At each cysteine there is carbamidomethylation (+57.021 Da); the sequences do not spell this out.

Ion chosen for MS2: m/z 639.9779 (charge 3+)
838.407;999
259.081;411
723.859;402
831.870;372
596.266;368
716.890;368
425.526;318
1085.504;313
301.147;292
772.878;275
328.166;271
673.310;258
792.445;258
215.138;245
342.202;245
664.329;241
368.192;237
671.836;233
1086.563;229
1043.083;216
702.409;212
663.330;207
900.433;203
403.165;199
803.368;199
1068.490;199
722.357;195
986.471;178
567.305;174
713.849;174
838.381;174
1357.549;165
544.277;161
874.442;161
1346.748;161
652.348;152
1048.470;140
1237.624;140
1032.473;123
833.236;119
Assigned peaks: 544.277 [y4+] | 673.310 [y5+ +E] | 671.836 [y11++] | 722.357 [y12++ +T] | 772.878 [y13++ +T] | 838.407 [y14++ +M] | 1237.624 [y10-H2O+] | 663.330 [y11-NH3++] | 713.849 [y12-NH3++] | 215.138 [a2+]
Best candidate: ELMTTSPKDLEESFYK (fairly high)
Modifications: none | Calculated mass: 1916.9077 Da | Mass error: +2.1 ppm | Source protein: Phosphomannomutase (SAMN05444388_10393, A0A1M5KJH4) | Location: 29-44 | Order taken from the database: E1-L2, S6-E11, S13-K16

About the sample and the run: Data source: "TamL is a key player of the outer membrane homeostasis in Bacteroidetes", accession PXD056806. Organism(s): Flavobacterium johnsoniae. Experimental condition: medium: CYE medium. Protease: trypsin. MS used: timsTOF Pro.